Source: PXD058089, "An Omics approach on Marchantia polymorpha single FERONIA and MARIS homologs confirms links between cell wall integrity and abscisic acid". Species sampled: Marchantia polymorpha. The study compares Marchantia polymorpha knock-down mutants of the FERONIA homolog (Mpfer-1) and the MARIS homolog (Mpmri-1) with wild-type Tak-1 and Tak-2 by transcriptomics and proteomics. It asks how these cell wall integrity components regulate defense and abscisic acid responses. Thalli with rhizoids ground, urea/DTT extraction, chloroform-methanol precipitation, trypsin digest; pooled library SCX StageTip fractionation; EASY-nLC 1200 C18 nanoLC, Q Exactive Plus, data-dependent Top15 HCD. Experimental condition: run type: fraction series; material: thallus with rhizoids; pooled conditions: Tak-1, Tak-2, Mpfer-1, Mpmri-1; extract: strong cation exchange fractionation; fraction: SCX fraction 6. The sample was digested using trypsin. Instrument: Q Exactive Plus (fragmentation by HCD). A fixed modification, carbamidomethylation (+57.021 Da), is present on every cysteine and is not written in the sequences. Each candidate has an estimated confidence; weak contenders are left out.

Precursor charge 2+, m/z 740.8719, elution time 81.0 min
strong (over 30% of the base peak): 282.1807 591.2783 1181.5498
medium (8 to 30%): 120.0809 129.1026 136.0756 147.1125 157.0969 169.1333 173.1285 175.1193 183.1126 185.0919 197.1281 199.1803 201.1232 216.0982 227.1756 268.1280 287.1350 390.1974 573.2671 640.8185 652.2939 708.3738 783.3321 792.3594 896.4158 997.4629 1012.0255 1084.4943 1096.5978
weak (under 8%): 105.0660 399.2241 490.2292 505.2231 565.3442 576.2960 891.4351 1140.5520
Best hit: ISVPSTLMFDNEK, near certain, 99%
PTMs: none | Monoisotopic mass: 1479.7279 Da | Share of listed intensity explained: 70% | Cleavages seen: 10 of 12 | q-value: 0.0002 | Measured neutral mass: 1479.729 Da | Stretches of unproven order: I1-S2, N11-E12
Assigned peaks:
120.0809 → imm. F
129.1026 → y1-H2O
147.1125 → y1
157.0969 → PS-CO internal
169.1333 → VP-CO internal
173.1285 → a2
183.1126 → b2-H2O
185.0919 → PS internal
197.1281 → VP internal
201.1232 → b2
282.1807 → b3-H2O
390.1974 → y3
399.2241 → PSTL internal
490.2292 → y8-H2O^2
505.2231 → y4
591.2783 → y10^2
640.8185 → y11^2
652.2939 → y5
783.3321 → y6
896.4158 → y7
997.4629 → y8
1084.4943 → y9
1181.5498 → y10
Another precursor seems to contribute: SGAAVPGFVMPPPVR/2 at m/z 741.40, with y1 175.1193, b3 216.0982, b4 287.1350, y5 565.3442, y10 1096.5978